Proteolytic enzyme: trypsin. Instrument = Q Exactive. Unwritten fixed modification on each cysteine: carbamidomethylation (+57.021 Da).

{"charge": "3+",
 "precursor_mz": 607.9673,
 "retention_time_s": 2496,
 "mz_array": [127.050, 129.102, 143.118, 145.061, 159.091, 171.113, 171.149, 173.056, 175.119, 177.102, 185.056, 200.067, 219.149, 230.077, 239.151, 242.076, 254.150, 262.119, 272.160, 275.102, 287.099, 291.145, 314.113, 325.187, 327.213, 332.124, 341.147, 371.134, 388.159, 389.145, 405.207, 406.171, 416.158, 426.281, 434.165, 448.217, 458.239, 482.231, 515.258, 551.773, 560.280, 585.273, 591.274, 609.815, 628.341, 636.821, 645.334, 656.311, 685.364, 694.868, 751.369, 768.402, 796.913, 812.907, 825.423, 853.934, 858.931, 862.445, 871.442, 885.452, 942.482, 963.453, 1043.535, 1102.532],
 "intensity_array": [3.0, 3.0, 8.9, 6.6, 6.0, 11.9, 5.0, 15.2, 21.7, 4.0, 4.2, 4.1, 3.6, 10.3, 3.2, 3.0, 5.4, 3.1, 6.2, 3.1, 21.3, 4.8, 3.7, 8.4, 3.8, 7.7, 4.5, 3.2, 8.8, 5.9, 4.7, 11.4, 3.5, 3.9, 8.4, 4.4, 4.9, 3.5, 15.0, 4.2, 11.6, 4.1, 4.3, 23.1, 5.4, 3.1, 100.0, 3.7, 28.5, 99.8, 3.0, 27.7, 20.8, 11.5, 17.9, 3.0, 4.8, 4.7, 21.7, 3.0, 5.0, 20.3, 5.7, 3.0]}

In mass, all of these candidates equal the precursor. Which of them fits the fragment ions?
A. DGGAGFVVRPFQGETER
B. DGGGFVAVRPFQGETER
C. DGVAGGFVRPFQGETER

Result: B, DGGGFVAVRPFQGETER.

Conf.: 99%
Peak labels:
- 143.118: int(VA-CO)
- 145.061: a2
- 171.113: int(VA)
- 173.056: b2
- 175.119: y1
- 230.077: b3
- 262.119: int(GGF)
- 287.099: b4
- 327.213: int(AVR)
- 405.207: y3
- 406.171: a5
- 416.158: b5-H2O
- 426.281: int(VAVR)
- 434.165: b5
- 482.231: y8++
- 551.773: y9-NH3++
- 560.280: y9++
- 591.274: y5
- 609.815: y10++
- 636.821: y11-NH3++
- 645.334: y11++
- 694.868: y12++
- 768.402: y13++
- 796.913: y14++
- 825.423: y15++
- 853.934: y16++
- 963.453: y8
- 1102.532: y9-NH3